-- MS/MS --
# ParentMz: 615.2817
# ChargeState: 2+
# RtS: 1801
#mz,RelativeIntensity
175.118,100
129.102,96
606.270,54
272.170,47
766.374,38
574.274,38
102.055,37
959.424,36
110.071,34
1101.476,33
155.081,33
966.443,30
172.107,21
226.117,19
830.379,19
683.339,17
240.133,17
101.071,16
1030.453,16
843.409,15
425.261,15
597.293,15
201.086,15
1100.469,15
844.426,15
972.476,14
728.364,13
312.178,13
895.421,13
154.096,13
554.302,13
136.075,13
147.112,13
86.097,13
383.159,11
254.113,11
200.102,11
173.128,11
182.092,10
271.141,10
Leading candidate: QAAEM(+15.99)EELHR
Estimated confidence: 0.99
PTMs: oxidation on M5 | Molecular formula: C49H80N16O19S | Matched intensity: 50% | Backbone bonds with an ion: 8 of 9 | Measured neutral mass: 1228.549 Da
Peak assignments: {"imm L/I": 86.097, "a1+": 101.071, "imm E": 102.055, "imm H": 110.071, "a2+": 172.107, "y1+": 175.118, "b2-H2O+": 182.092, "b2+": 200.102, "int(AE)": 201.086, "b3-NH3+": 254.113, "b3+": 271.141, "y2+": 312.178, "b4-NH3+": 383.159, "y3+": 425.261, "y4+": 554.302, "precursor-H2O++": 606.270, "y5+": 683.339, "y6+": 830.379, "y7-CH4SO+": 895.421, "y7+": 959.424, "y8+": 1030.453}

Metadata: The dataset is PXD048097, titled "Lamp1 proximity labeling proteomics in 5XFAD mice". The analysed material came from Mus musculus. Sample conditions: treatment: proximity labeling with Lamp1 bait. The proteins underwent trypsin digestion. Spectra were recorded on Q Exactive using HCD fragmentation.